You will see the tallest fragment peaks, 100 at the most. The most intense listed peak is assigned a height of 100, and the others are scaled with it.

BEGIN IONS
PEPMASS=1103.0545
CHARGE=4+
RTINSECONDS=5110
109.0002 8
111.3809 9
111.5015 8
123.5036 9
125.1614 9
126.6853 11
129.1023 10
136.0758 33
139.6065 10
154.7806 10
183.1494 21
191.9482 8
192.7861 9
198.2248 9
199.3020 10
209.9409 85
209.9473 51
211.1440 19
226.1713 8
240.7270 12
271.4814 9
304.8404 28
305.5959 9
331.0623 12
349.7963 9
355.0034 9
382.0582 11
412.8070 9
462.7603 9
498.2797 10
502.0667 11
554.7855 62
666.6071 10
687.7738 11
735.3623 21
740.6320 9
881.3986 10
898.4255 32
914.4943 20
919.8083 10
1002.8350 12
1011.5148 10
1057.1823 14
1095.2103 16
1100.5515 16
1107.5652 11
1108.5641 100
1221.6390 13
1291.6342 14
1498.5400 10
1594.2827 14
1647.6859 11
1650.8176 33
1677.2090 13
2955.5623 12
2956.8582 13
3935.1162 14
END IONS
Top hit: VKESATALNPSMFQGLYLQDQM(+15.99)LKDPTYLPIYGSSELSR picked at isotope +2 [long shot]; VKESATALNPSMFQ(+0.98)GLYLQDQM(+15.99)LKDPTYLPIYGSSELSR picked at isotope +1 [long shot]; VKESATALNPSMFQGLYLQ(+0.98)DQM(+15.99)LKDPTYLPIYGSSELSR picked at isotope +1 [long shot]; VKESATALNPSM(+15.99)FQGLYLQDQMLKDPTYLPIYGSSELSR picked at isotope +2 [long shot]
Ions assigned (first sequence): {"imm(Y)": 136.0758, "b2-NH3": 211.1440, "y10(2+)": 554.7855, "y7": 735.3623, "y8-NH3": 881.3986, "y8": 898.4255, "b9": 914.4943, "y9": 1011.5148, "b29(3+)": 1100.5515, "y19(2+)": 1107.5652, "y10": 1108.5641, "y11": 1221.6390, "b23(2+)": 1291.6342}

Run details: Derived from Bacillus subtilis subsp. subtilis str. 168. Peptides were produced with trypsin as the protease. Recorded on Q Exactive HF.